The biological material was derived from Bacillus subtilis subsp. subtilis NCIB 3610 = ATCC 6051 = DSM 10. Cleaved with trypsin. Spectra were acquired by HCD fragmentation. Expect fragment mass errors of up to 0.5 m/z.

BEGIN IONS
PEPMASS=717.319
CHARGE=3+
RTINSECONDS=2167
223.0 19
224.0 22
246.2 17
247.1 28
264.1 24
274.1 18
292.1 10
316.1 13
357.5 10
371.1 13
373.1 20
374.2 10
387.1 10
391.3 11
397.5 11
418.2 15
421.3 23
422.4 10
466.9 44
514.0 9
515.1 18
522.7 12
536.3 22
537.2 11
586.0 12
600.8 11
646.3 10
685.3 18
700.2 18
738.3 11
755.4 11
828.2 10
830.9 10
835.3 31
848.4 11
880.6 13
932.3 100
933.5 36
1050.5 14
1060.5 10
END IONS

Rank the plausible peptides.
QYVWNM[Oxidation]DHQPPSDDFVR [99%]

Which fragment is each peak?
  274.1 y2
  421.3 y3
  536.3 y4
  738.3 y6
  835.3 y7
  418.2 y7++
  932.3 y8
  466.9 y8++
  1060.5 y9
  880.6 y14++
  292.1 b2
  391.3 b3
  373.1 b3-H2O
  600.8 b9-H2O++
  264.1 a2
  933.5 y8 isotope

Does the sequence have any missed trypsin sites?
No missed cleavages.

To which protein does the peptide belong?
Uncharacterized protein YcbJ (ycbJ, P42242), residues 113 to 129.

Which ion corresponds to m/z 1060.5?
The ion y9 accounts for m/z 1060.5: the last 9 residues (QPPSDDFVR), charge 1+.

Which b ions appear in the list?
b2 and b3.